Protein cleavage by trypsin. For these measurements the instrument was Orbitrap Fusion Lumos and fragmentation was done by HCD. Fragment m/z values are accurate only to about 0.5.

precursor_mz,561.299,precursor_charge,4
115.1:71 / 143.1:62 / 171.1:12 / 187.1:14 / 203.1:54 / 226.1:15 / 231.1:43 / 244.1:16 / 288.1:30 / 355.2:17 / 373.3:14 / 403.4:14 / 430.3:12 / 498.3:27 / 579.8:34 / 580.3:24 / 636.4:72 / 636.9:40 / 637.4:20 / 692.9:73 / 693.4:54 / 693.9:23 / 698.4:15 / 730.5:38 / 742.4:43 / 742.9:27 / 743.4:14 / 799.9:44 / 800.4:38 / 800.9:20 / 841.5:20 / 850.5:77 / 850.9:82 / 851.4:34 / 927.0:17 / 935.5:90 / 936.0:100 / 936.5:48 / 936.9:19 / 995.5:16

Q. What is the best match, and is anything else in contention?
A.
- (carb)-VTEGLTDVILYHQPDDKKK, probability 85%

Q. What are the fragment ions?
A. 403.4 is y3, 730.5 is y6, 995.5 is y8, 498.3 is y8++, 579.8 is y9++, 636.4 is y10++, 742.4 is y12++, 799.9 is y13++, 850.9 is y14++, 936.0 is y16++, 143.1 is b1, 244.1 is b2, 373.3 is b3, 187.1 is b3++, 430.3 is b4, 226.1 is b2-H2O, 355.2 is b3-H2O, 115.1 is a1, 692.9 is y11++ or b12++, 841.5 is y7-NH3 or y14-H2O++, 927.0 is y16-NH3++ or y16-H2O++

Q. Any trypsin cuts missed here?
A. Yes, 2; the enzyme did not cut after K17 and K18.

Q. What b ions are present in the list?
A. b1, b2, b3 and b4.